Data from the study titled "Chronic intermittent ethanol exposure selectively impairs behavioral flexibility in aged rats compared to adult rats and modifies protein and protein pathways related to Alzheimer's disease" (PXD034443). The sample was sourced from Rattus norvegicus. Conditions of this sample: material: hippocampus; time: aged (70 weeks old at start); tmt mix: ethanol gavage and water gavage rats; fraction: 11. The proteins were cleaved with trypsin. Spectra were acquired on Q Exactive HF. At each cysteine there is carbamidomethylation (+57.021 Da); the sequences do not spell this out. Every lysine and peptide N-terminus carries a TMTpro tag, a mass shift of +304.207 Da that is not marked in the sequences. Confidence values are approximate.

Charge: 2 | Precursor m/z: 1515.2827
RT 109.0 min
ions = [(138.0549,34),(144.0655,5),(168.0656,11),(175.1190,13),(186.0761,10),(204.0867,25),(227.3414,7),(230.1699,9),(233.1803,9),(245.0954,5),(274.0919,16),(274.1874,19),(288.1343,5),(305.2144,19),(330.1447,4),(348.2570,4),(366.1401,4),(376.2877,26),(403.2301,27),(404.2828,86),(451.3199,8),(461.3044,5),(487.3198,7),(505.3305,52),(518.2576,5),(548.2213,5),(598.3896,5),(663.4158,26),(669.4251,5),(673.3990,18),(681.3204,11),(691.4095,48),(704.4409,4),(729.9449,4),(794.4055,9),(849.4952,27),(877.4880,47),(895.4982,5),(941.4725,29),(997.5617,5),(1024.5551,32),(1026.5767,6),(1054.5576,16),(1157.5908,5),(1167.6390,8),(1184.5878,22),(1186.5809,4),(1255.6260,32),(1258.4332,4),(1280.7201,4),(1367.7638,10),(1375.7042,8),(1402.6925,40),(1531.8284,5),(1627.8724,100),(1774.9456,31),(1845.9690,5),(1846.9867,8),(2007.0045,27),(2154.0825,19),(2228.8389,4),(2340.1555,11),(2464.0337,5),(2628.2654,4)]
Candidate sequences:
* VTWWFCAFPYSLLIFIYDEVR (99%)
PTMs: only the fixed ones
Calculated monoisotopic mass: 3028.5522 Da
Precursor mass error: -0.4 ppm
Share of listed intensity explained: 73%
Bond coverage: 19 of 20
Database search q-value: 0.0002
Residues the ladder does not order: P9-Y10
Peaks accounted for:
* 175.12 = y1
* 274.19 = y2
* 288.13 = int(TW)
* 305.21 = whole tag
* 376.29 = a1
* 403.23 = y3
* 404.28 = b1
* 487.32 = b2-H2O
* 505.33 = b2
* 518.26 = y4
* 663.42 = a3
* 673.40 = b3-H2O
* 681.32 = y5
* 691.41 = b3
* 794.41 = y6
* 849.50 = a4
* 877.49 = b4
* 941.47 = y7
* 1024.56 = b5
* 1054.56 = y8
* 1167.64 = y9
* 1184.59 = b6
* 1255.63 = b7
* 1280.72 = y10
* 1367.76 = y11
* 1402.69 = b8
* 1627.87 = y13
* 1774.95 = y14
* 1845.97 = y15
* 1846.99 = y15 13C